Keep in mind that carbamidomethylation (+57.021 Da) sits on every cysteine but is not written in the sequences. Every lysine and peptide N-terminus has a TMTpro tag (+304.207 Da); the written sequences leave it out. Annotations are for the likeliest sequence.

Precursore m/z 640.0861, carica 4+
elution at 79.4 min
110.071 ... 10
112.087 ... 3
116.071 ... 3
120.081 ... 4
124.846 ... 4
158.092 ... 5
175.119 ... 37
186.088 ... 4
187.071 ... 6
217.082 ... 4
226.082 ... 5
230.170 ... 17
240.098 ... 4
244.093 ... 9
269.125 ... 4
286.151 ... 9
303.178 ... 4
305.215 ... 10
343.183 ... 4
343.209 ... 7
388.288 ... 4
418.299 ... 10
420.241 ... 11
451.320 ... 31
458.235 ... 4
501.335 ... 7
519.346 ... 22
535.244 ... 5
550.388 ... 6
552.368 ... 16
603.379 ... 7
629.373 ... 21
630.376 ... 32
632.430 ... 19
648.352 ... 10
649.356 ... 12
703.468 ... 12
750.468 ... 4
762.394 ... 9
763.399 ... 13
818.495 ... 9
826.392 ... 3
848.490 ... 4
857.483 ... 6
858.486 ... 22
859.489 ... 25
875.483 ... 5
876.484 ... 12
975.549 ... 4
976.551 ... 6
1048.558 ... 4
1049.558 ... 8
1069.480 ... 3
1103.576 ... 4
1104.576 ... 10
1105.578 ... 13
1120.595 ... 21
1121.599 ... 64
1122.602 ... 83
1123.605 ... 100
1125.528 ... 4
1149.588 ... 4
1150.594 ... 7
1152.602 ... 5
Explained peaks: 451.320 -> y1, 552.368 -> y2, 418.299 -> b1, 519.346 -> b2, 632.430 -> b3, 703.468 -> b4, 818.495 -> b5, 501.335 -> b2-H2O, 305.215 -> tag ion
Potential peptides: {"ITIADQGEQQSEENASTK": "90%"}
Formula: C94[13C]14H179N25[15N]4O41
Calculated monoisotopic mass: 2556.3164 Da
Explained intensity: 16%
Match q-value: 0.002
From protein: DNA-directed RNA polymerase II subunit GRINL1A (POLR2M, P0CAP2)
Location: 199-216
Order not fixed by the main ion series: Q6-S16

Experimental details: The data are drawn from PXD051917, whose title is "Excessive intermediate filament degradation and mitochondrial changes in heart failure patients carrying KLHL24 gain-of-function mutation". Material from Homo sapiens was analysed. Proteins were subjected to digestion with trypsin. Mass spectrometer: Orbitrap Exploris 480. Fragmentation method: HCD.